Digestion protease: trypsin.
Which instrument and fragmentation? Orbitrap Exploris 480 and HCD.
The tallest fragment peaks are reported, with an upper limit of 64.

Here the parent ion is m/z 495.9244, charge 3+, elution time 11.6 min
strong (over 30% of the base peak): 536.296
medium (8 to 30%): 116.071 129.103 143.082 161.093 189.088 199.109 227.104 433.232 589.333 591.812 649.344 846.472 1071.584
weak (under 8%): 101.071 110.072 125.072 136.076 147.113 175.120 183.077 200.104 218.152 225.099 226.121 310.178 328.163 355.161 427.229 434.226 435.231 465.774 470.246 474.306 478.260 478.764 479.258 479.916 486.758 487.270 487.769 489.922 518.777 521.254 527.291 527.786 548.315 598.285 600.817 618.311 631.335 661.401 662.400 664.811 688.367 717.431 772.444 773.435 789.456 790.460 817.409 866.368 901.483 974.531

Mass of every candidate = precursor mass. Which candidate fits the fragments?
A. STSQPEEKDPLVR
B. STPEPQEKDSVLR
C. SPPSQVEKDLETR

STPEPQEKDSVLR, labeled B. b and y ions matched in the spectrum: 3 for A, 12 for B and 2 for C.

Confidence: secure, 99%
Ion assignments:
101.07 Q immonium
161.09 a2
175.12 y1
189.09 b2
199.11 int TP
226.12 int PQ
227.10 int PE
355.16 int EPQ
433.23 y11^3
474.31 y4
478.76 y8-H2O^2
479.26 y8-NH3^2
487.77 y8^2
489.92 parent-H2O^3
527.29 y9-H2O^2
527.79 y9-NH3^2
536.30 y9^2
589.33 y5
591.81 y10-H2O^2
598.29 int PQEKD
600.82 y10^2
649.34 y11^2
717.43 y6
846.47 y7
974.53 y8
1071.58 y9